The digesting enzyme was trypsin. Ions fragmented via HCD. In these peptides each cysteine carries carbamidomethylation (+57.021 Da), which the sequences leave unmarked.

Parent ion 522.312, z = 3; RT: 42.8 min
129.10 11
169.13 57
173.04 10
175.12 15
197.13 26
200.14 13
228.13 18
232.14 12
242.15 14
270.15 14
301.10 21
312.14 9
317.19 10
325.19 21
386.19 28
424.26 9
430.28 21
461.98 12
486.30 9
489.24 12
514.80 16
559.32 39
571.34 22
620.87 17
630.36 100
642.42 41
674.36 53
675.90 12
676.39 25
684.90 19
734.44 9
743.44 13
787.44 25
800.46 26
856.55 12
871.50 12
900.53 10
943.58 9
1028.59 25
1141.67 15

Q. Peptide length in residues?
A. Residues: 15.

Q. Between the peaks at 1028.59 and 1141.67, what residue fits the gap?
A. The peaks are 113.08 apart, matching leucine or isoleucine (L/I) with residue mass 113.08.

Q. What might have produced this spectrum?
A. PVQVIGALIGKQEGR
Assignment confidence: firm, 99%

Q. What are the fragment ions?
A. 175.12 is y1 | 232.14 is y2 | 489.24 is y4 | 674.36 is y6 | 787.44 is y7 | 900.53 is y8 | 1028.59 is y10 | 514.80 is y10²⁺ | 1141.67 is y11 | 571.34 is y11²⁺ | 620.87 is y12²⁺ | 684.90 is y13²⁺ | 734.44 is y14²⁺ | 197.13 is b2 | 325.19 is b3 | 424.26 is b4 | 675.90 is y13-H2O²⁺ | 676.39 is y13-NH3²⁺ | 169.13 is a2 | 200.14 is internal VQ-CO | 228.13 is internal VQ | 242.15 is internal IGA

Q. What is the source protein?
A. COP9 signalosome complex subunit 6 (COPS6, Q7L5N1), residues 65 to 79.

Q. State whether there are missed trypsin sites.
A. Cleavage was missed after K11, for a total of 1.

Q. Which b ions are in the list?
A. b2, b3 and b4.